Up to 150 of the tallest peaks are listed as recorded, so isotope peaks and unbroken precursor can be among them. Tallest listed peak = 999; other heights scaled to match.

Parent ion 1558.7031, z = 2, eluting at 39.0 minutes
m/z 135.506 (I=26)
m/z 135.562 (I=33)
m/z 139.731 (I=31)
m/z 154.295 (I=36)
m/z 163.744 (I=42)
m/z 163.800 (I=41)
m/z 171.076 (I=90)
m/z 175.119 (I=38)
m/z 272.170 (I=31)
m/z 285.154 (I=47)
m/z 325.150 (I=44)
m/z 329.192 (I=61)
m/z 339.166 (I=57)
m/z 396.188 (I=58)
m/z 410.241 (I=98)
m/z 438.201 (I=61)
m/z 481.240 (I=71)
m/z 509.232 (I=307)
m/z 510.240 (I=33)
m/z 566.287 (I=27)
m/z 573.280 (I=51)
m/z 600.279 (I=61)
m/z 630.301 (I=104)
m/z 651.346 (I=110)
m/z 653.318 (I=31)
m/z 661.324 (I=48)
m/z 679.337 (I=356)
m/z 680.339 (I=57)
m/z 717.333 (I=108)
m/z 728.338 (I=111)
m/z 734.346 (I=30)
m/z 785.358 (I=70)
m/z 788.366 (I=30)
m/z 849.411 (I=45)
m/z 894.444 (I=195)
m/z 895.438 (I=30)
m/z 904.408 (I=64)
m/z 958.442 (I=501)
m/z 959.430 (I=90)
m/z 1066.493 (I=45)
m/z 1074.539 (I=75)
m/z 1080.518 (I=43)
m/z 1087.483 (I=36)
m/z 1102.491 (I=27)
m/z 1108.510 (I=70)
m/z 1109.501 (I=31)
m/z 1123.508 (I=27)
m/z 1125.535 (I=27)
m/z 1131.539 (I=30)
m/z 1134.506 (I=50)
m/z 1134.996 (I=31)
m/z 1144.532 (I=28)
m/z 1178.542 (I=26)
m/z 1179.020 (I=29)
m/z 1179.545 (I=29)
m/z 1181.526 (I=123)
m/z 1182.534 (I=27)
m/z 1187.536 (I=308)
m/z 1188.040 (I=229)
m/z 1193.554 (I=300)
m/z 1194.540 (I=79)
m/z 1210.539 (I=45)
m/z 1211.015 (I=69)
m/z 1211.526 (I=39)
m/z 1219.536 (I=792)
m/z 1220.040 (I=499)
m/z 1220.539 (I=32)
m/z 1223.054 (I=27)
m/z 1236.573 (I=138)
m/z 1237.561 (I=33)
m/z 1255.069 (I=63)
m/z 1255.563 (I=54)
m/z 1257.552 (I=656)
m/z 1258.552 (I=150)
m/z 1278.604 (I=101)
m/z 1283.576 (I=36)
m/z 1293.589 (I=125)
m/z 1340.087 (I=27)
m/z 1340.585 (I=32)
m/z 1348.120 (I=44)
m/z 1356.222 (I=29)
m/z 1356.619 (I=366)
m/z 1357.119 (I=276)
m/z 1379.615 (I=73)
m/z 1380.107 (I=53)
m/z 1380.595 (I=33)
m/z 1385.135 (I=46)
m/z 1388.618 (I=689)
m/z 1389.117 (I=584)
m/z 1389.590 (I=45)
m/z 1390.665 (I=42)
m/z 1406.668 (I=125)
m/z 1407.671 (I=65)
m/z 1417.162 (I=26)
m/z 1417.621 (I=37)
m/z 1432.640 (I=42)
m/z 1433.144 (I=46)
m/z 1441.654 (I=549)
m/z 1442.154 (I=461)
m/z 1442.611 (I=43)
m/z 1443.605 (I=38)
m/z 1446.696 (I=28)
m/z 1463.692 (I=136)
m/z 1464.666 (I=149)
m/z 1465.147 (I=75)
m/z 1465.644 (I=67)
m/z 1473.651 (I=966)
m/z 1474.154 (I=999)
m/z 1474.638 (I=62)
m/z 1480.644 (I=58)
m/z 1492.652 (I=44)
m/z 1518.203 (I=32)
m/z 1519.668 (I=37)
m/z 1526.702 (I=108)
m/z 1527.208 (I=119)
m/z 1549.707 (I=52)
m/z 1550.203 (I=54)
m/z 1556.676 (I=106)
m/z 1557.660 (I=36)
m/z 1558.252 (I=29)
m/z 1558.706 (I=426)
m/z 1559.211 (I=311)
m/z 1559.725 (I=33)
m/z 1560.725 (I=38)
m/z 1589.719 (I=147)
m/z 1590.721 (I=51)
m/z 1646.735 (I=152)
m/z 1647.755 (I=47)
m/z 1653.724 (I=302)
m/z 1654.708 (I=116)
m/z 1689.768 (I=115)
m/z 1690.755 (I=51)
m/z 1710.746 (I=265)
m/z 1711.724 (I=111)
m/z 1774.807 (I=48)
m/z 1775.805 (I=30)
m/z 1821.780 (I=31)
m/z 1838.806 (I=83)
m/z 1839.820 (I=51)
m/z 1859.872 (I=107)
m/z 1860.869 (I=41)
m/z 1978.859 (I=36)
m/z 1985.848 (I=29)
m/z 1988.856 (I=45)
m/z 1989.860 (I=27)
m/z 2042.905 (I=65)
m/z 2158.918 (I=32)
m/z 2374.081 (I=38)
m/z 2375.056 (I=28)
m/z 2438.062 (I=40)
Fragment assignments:
m/z 175.119: y1
m/z 272.170: y2
m/z 329.192: y3
m/z 573.280: y5
m/z 630.301: y6
m/z 717.333: y7
m/z 788.366: y8
m/z 958.442: y10
m/z 1087.483: y11
m/z 1257.552: y13
m/z 1556.676: y16
m/z 1653.724: y17
m/z 1710.746: y18
m/z 1838.806: y19
m/z 1985.848: y20
m/z 2042.905: y21
m/z 1134.506: y23²⁺
m/z 2438.062: y25
m/z 1219.536: y25²⁺
m/z 1255.069: y26²⁺
m/z 1283.576: y27²⁺
m/z 1340.087: y28²⁺
m/z 1388.618: y29²⁺
m/z 1473.651: y31²⁺
m/z 679.337: b8
m/z 849.411: b10
m/z 1074.539: b12
m/z 1131.539: b13
m/z 1278.604: b14
m/z 1406.668: b15
m/z 1463.692: b16
m/z 1560.725: b17
m/z 1859.872: b20
m/z 894.444: y10-CH4SO
m/z 1193.554: y13-CH4SO
m/z 1589.719: y17-CH4SO
m/z 1646.735: y18-CH4SO
m/z 1774.807: y19-CH4SO
m/z 1821.780: y19-NH3
m/z 2374.081: y25-CH4SO
m/z 1187.536: y25-CH4SO²⁺
m/z 1210.539: y25-H2O²⁺
m/z 1211.015: y25-NH3²⁺
m/z 1223.054: y26-CH4SO²⁺
m/z 1356.619: y29-CH4SO²⁺
m/z 1379.615: y29-H2O²⁺
m/z 1441.654: y31-CH4SO²⁺
m/z 1464.666: y31-H2O²⁺
m/z 1465.147: y31-NH3²⁺
m/z 661.324: b8-H2O
m/z 651.346: a8
m/z 1526.702: parent-CH4SO²⁺
m/z 1549.707: parent-H2O²⁺
m/z 1558.706: parent²⁺
m/z 171.076: P(ox)G internal
m/z 325.150: GPP(ox)G internal
m/z 339.166: PP(ox)GA internal
m/z 396.188: P(ox)GPQ internal
m/z 438.201: P(ox)GPP(ox)G internal
m/z 509.232: P(ox)GPP(ox)GA internal
m/z 600.279: P(ox)GPQGF internal
m/z 510.240: P(ox)GPP(ox)GA internal 13C
m/z 680.339: b8 13C
m/z 1188.040: y25-CH4SO²⁺ 13C
m/z 1211.526: y25-NH3²⁺ 13C
m/z 1220.040: y25²⁺ 13C
m/z 1220.539: y25²⁺ 13C2
m/z 1255.563: y26²⁺ 13C
m/z 1258.552: y13 13C
m/z 1340.585: y28²⁺ 13C
m/z 1357.119: y29-CH4SO²⁺ 13C
m/z 1380.107: y29-H2O²⁺ 13C
m/z 1389.117: y29²⁺ 13C
m/z 1407.671: b15 13C
m/z 1442.154: y31-CH4SO²⁺ 13C
m/z 1465.644: y31-NH3²⁺ 13C
m/z 1474.154: y31²⁺ 13C
m/z 1527.208: parent-CH4SO²⁺ 13C
m/z 1550.203: parent-H2O²⁺ 13C
m/z 1559.211: parent²⁺ 13C
m/z 1559.725: parent²⁺ 13C2
m/z 1590.721: y17-CH4SO 13C
m/z 1775.805: y19-CH4SO 13C
m/z 1839.820: y19 13C
m/z 1860.869: b20 13C
Putative peptide: GLP(ox)GPP(ox)GAP(ox)GPQGFQGPP(ox)GEP(ox)GEP(ox)GASGPM(ox)GPR, 0.70; alternatively GLP(ox)GP(ox)PGAP(ox)GPQGFQGPP(ox)GEP(ox)GEP(ox)GASGPM(ox)GPR, 0.05
The doubt is over which residue is modified.
Measured neutral mass: 3115.392 Da

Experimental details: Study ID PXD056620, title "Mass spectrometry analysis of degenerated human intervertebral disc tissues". Sample species: Homo sapiens. Conditions of this sample: material: intervertebral disc; clinical group: degenerative disc disease. The proteins had been digested by trypsin. Data were collected with HCD fragmentation on Q Exactive HF.